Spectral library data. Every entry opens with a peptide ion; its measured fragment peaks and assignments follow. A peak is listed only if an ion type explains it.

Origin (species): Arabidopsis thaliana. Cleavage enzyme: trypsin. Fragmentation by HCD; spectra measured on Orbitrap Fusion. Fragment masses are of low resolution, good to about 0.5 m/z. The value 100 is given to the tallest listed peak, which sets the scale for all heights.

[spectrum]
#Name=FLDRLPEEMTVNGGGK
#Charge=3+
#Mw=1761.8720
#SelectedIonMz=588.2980
204.1,5 <y_2>
233.1,35 <a_2>
261.1,12 <y_3 or b_2>
318.2,18 <y_4>
358.1,3 <b_3-18>
415.2,8 <y_5-17>
432.2,31 <y_5>
433.2,8 <y_5 13C>
436.2,5 <b_7^2>
531.3,19 <y_6>
532.2,22 <b_4>
533.0,6 <b_4 13C>
560.0,5 <y_11^2>
632.4,41 <y_7>
633.4,19 <y_7 13C>
645.3,15 <b_5>
646.3,8 <b_5 13C>
752.3,100 <y_14^2 or b_13^2>
763.4,22 <y_8>
764.3,9 <y_8 13C>
808.4,20 <y_15^2>
871.5,21 <b_7>
872.4,14 <b_7 13C>
875.4,4 <y_9-17>
892.4,13 <y_9>
1000.5,29 <b_8>
1001.5,21 <b_8 13C>
1021.4,3 <y_10>
1131.4,5 <b_9>
Certainty: 0.99

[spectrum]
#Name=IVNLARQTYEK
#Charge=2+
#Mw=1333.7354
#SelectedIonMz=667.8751
213.0,11 <b_2>
299.2,6 <a_3>
327.2,47 <b_3>
440.3,28 <b_4>
441.4,7 <b_4 13C>
511.4,3 <b_5>
806.5,2 <y_6-18>
807.5,4 <y_6-17>
824.5,100 <y_6>
825.6,54 <y_6 13C>
895.5,24 <y_7>
896.6,14 <b_8>
1008.7,4 <y_8>
1009.8,1 <y_8 13C>
Certainty: 0.98